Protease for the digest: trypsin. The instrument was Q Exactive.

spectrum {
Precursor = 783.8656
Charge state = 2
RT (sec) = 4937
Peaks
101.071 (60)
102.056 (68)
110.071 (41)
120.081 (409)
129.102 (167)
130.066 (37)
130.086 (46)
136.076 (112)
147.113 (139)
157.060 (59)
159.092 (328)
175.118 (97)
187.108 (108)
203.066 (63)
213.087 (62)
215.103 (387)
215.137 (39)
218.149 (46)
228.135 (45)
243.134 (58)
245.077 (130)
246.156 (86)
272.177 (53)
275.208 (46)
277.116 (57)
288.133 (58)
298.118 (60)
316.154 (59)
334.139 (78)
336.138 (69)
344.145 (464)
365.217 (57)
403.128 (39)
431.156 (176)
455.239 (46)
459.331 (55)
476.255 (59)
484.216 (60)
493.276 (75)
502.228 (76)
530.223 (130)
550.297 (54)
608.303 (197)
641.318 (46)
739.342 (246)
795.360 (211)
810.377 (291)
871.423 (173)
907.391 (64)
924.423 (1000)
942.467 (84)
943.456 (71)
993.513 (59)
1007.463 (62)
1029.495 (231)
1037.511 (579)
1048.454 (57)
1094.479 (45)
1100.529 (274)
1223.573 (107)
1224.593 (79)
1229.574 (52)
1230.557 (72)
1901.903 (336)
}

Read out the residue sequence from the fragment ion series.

The neutral mass of the precursor (m/z 783.8656, 2+) is 1565.717 Da.

y series, C-terminal residue first, counted from water plus a proton (19.018):
y1 147.113: +128.095 = K
y2 218.149: +71.036 = A
y3 365.217: +147.068 = F
y4 493.276: +128.059 = Q
y5 608.303: +115.027 = D
y6 739.342: +131.039 = M
y7 810.377: +71.035 = A
y8 924.423: +114.046 = N
y9 1037.511: +113.088 = L/I
Step from the last y ion to MH+: 529.21 = an open gap

b ions, from the N-terminus, starting at a proton (1.007):
b2 215.103: +214.096 = maybe D + V; order not shown
b3 344.145: +129.042 = E
b4 530.223: +186.078 = W

What the steps support is <gap 214.096>EWLNAMDQFAK; they leave the rest open. Any L could be I.

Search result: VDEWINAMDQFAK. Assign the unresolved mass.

214.096 Da is VD, whose residues add up to 214.095.
Peptide mass: 1565.718 Da (calculated).

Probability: 0.99
Annotated peaks: 924.42 -> y8, 1037.51 -> y9, 344.15 -> b3, 120.08 -> imm(F), 215.10 -> b2, 159.09 -> imm(W), 810.38 -> y7, 739.34 -> y6, 608.30 -> y5, 431.16 -> DEW internal, 129.10 -> y1-H2O, 147.11 -> y1, 245.08 -> DE internal, 530.22 -> b4, 187.11 -> a2, 502.23 -> a4, 493.28 -> y4, 102.06 -> imm(E), 907.39 -> y8-NH3, 101.07 -> imm(Q), 476.26 -> y4-NH3, 316.15 -> a3, 365.22 -> y3, 218.15 -> y2, 130.09 -> y1-NH3, 228.14 -> IN internal